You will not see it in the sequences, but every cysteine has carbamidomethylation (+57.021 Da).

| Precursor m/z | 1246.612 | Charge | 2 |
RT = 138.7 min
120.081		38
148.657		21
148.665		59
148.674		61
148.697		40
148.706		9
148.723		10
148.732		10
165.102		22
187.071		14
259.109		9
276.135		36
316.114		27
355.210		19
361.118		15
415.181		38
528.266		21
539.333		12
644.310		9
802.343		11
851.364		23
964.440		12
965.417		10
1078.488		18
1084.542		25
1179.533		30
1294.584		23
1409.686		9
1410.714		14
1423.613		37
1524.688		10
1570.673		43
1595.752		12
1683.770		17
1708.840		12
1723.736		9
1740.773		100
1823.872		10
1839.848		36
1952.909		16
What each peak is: 187.071 b2 +DA | 316.114 b3 +E | 415.181 b4 +V | 528.266 b5 +I | 1084.542 b9 | 1409.686 b12 +PLD | 1595.752 b14 +DA | 1708.840 b15 +L | 1823.872 b16 +D
Interpretation: DAEVIVDWRPLDDALDSSSILY
ID confidence: fairly high
Mods: none
Elemental formula: C111H170N26O39
Explained intensity: 18%
Bonds covered: 9 of 21
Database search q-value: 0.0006
Protein match: TBC1 domain family member 15 (TBC1D15, Q8TC07)
Observed mass: 2491.209 Da
Cleavage: one end was not made by the enzyme
Order not shown by the fragments: D1-A2, V6-R9, P10-D12, D13-A14, S17-Y22

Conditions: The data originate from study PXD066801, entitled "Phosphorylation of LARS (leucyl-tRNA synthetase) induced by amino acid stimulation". The sample originates from Homo sapiens. Recorded for this sample: strain: HEK293T; material: cells; genotype: overexpression of FLAG-tagged LARS; extract: anti-FLAG affinity purification, in-gel digest of LARS band. The digesting enzyme was trypsin. Instrument | Orbitrap Eclipse.